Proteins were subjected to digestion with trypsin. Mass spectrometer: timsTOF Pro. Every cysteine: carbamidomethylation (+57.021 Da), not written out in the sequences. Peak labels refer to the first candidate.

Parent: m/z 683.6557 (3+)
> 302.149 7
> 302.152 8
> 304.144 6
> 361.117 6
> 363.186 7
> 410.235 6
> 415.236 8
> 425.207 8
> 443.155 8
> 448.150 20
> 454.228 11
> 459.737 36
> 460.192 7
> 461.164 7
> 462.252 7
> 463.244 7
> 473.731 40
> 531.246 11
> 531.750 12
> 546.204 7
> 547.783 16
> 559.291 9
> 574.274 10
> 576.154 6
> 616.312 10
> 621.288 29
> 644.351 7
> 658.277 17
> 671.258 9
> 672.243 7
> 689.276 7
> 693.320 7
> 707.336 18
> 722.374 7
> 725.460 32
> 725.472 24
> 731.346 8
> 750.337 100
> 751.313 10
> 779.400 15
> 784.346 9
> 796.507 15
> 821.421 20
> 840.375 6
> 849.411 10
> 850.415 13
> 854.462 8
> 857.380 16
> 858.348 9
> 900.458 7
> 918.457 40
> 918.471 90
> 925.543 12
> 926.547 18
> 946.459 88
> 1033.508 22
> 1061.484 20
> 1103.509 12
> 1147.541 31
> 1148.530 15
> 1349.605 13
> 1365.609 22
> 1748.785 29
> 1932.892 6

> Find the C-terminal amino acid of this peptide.
Arginine (R)

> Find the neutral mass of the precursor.
With 1.00728 as the proton mass, (m/z − 1.00728) × 3 = 2047.945 Da.

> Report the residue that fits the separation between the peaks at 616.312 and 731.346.
The peaks are 115.034 apart, matching aspartate (D) with residue mass 115.027.

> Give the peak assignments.
m/z 363.186: y3 +GMR
m/z 462.252: y4 +V
m/z 693.320: y6 +AC
m/z 750.337: y7 +G
m/z 849.411: y8 +V
m/z 425.207: y8++
m/z 946.459: y9 +P
m/z 473.731: y9++
m/z 1061.484: y10 +D
m/z 531.246: y10++
m/z 302.152: b3 +MAV
m/z 415.236: b4 +I
m/z 616.312: b6 +SN
m/z 731.346: b7 +D
m/z 1103.509: b11
m/z 857.380: b9-H2O
m/z 531.750: y10++ M+1

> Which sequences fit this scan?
{"MAVISNDGSIDPVGACVGMR": "99%"}
Probably co-isolated: SMNDPLSDM[+15.9949]IAR, 2+, precursor 683.31. Ions: b4 448.150, y7 821.421, y8 918.471, y10 1147.541